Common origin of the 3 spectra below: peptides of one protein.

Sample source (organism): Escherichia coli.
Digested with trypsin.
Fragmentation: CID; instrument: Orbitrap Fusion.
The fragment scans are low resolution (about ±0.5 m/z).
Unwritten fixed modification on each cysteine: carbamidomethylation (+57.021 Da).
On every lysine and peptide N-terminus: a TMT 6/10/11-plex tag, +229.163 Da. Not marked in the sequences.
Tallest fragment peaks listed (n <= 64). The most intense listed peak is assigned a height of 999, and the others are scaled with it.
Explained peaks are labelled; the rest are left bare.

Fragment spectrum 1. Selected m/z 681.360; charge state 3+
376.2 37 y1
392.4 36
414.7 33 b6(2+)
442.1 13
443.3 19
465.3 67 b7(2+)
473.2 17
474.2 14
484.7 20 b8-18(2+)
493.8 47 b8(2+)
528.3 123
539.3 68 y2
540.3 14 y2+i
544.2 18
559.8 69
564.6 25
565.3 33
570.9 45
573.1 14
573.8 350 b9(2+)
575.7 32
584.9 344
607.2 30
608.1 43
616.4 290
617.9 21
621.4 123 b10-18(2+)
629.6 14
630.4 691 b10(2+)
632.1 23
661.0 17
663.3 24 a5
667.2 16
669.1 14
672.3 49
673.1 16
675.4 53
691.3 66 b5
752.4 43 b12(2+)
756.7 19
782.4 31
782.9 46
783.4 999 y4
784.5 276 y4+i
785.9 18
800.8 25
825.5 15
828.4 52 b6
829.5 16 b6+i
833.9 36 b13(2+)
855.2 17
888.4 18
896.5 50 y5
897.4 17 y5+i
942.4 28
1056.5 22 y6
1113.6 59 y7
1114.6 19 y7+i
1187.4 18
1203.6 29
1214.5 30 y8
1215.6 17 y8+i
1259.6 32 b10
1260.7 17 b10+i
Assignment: GGEAFHTGCIPFYK
P(correct): 0.99

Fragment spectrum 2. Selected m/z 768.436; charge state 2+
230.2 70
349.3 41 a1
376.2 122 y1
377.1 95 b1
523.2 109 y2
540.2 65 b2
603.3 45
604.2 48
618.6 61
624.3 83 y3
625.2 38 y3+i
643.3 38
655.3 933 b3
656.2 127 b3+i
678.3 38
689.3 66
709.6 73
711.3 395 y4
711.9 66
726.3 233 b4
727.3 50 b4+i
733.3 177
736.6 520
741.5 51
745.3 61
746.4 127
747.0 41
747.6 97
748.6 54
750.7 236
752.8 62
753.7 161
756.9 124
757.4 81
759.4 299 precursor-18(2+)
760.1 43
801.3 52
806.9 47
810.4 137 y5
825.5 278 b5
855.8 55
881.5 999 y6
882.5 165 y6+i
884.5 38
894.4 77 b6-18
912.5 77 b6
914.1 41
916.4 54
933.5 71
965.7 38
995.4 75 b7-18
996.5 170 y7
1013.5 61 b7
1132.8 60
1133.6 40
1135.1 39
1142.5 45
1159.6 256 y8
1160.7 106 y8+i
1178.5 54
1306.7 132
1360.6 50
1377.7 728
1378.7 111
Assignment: FYDAVSTFK
P(correct): 0.99

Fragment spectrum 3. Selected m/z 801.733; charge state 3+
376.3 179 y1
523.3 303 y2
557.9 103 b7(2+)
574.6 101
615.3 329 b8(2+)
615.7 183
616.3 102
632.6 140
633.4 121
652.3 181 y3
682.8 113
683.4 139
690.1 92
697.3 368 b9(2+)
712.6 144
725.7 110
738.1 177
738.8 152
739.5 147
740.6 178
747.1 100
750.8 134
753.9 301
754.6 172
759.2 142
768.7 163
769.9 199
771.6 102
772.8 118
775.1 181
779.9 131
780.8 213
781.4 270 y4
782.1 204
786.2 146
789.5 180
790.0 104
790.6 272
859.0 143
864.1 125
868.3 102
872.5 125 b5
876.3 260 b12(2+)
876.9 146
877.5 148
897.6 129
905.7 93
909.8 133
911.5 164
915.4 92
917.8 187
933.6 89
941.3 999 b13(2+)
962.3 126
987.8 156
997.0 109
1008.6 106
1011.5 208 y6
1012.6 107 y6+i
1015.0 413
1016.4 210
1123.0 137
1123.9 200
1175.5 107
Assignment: YDNHLLEDYTEEEFK
P(correct): 0.99

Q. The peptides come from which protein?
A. Ribonucleoside-diphosphate reductase 1 subunit alpha (nrdA, P00452).

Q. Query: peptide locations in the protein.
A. YDNHLLEDYTEEEFK (115-129), FYDAVSTFK (196-204), GGEAFHTGCIPFYK (270-283).

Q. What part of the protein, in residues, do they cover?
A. Coverage = 38/761 residues = 5%.